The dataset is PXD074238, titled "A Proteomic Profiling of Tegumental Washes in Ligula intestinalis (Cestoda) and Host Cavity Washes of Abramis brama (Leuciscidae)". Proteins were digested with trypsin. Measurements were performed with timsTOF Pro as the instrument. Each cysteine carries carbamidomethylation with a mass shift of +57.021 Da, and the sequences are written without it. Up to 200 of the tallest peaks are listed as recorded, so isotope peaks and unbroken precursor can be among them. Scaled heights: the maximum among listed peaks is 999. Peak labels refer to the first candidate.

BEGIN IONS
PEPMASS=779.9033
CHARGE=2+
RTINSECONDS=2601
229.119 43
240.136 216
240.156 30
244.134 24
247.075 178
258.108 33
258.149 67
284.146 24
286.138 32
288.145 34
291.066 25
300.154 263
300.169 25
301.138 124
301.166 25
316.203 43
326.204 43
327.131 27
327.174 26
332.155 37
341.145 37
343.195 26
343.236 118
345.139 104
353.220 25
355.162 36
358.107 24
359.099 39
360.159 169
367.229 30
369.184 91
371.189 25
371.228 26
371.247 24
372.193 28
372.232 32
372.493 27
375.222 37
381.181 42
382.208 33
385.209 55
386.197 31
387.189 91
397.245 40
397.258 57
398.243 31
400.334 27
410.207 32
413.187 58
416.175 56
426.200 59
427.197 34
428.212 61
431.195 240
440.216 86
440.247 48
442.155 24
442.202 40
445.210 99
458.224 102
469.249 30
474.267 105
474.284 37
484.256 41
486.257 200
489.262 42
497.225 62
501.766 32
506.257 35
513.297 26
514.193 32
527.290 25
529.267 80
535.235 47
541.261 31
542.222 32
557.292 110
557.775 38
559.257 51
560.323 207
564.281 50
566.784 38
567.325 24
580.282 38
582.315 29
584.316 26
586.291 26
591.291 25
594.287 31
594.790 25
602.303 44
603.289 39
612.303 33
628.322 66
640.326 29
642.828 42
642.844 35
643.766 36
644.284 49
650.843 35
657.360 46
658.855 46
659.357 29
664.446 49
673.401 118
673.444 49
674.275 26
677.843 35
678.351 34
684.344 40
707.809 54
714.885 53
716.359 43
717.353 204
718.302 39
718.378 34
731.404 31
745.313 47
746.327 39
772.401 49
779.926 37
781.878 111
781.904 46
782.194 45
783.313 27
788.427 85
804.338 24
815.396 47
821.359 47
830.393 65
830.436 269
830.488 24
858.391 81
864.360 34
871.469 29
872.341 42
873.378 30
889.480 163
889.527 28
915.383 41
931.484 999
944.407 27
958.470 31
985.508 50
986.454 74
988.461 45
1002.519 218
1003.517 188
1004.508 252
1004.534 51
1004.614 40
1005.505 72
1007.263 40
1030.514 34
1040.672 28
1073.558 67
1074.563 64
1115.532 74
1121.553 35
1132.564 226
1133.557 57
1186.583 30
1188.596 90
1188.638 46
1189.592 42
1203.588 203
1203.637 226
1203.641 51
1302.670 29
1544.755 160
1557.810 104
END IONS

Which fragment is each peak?
y4 at 474.267 | y6 +DQ at 717.353 | y7 +L at 830.436 | y8 +T at 931.484 | y9 +A at 1002.519 | y9(2+) at 501.766 | y10 +A at 1073.558 | b4 at 371.228 | b5 +D at 486.257 | b6 +A at 557.292 | y5-18 at 584.316 | y12-17(2+) at 642.828 | b3-18 at 240.136 | b4-18 at 353.220 | a4 at 343.236 | int. DAA at 258.108 | int. ALD at 300.154 | int. SALD at 387.189 | int. QVEA at 428.212 | int. TLDQ at 458.224 | y9 isotope at 1003.517 | y10 isotope at 1074.563

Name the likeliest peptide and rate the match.
VSALDAATLDQVEAR
Assignment confidence: 99%